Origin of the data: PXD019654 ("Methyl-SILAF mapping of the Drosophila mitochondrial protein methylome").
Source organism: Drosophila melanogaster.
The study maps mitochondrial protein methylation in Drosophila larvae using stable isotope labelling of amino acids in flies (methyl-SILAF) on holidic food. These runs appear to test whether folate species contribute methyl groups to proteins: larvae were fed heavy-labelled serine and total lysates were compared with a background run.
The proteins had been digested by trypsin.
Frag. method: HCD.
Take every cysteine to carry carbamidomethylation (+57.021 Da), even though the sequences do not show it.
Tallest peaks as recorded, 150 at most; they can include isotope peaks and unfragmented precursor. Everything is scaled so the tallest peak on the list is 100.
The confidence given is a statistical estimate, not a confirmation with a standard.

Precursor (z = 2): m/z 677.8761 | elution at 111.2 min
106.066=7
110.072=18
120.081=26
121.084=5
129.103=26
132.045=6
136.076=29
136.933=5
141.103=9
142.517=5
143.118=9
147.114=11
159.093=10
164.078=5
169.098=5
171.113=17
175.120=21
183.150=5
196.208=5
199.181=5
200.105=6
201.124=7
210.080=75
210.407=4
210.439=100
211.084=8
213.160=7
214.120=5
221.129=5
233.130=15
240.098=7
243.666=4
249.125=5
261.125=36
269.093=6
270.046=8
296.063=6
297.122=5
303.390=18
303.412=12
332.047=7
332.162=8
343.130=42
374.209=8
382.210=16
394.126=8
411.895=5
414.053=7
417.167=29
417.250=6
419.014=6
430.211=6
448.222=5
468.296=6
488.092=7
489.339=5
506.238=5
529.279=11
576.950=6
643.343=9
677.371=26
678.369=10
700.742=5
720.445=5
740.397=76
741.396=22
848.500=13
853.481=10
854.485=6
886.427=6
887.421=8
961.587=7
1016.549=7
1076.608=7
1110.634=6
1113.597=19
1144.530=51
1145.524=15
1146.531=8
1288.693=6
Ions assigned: 136.076 imm(Y) | 143.118 a(2) | 171.113 b(2) | 175.120 y(1) | 332.162 APY internal | 374.209 PYL internal | 643.343 y(5) | 740.397 y(6) | 741.396 y(6)+i | 853.481 y(7) | 854.485 y(7)+i | 1016.549 y(8) | 1113.597 y(9)
Peptide: GIAPYLPPLEER (confidence 99%)
PTMs: none | Molecular formula: C63H99N15O18 | Monoisotopic mass: 1353.7293 Da | Precursor error: +6.2 ppm | Intensity explained: 22% | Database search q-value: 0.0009 | Protein match: Coiled-coil-helix-coiled-coil-helix domain-containing protein 7 (Dmel\CG4186, Q9VPC2) | Location: 59-70 | Organism: Drosophila melanogaster | Order not fixed by the main ion series: G1-I2, P8-E11
Probably mixed in: YDDLGAYAIVVR, 2+, precursor 677.86. Ions: 394.126 b(3) | 720.445 y(6) | 848.500 y(8) | 961.587 y(9) | 1076.608 y(10)